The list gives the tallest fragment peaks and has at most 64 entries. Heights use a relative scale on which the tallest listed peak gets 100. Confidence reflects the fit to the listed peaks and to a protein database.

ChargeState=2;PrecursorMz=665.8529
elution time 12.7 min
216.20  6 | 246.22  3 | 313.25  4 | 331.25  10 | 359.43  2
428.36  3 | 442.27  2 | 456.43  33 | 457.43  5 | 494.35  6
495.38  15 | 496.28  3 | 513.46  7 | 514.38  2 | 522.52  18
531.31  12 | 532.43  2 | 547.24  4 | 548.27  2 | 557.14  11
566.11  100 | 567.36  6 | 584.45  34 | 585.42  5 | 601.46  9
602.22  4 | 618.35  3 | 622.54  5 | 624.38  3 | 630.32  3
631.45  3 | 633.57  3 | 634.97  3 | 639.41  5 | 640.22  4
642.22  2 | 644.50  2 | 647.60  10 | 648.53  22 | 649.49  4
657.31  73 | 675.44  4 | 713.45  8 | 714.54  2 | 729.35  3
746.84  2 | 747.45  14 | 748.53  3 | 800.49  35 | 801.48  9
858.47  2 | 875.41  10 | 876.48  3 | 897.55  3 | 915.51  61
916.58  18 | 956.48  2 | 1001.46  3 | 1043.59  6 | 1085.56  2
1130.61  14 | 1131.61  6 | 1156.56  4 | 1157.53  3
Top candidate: SISKDSEQPLAR
Assignment confidence: 0.99
Elemental formula: C55H95N17O21
Calculated mass: 1329.6888 Da
Explained intensity: 77%
Cleavages seen: 11 of 11
Labelled peaks: {"y10^2": 566.11, "parent-H2O^2": 657.31, "y8": 915.51, "y7": 800.49, "y5": 584.45, "y4": 456.43, "y9^2": 522.52, "y8 isotope": 916.58, "y10": 1130.61, "b7": 747.45, "b5": 531.31, "b8": 875.41, "y7 isotope": 801.48, "b6-NH3": 601.46, "y6": 713.45, "y5-NH3": 567.36, "y10 isotope": 1131.61, "y9": 1043.59, "y5 isotope": 585.42, "y11^2": 622.54, "y4 isotope": 457.43, "b11": 1156.56, "b7-H2O": 729.35, "b8 isotope": 876.48, "y2": 246.22, "b7 isotope": 748.53, "b11 isotope": 1157.53, "b6": 618.35, "y8-H2O": 897.55, "b5 isotope": 532.43, "b10": 1085.56, "b8-NH3": 858.47, "y6 isotope": 714.54, "y3": 359.43}

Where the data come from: Taxon: Magallana gigas. The sample: material: gill mitochondria. The peptides come from proteins digested with trypsin. Fragmentation mode: CID. MS2 resolution: low (0.5 m/z tolerance).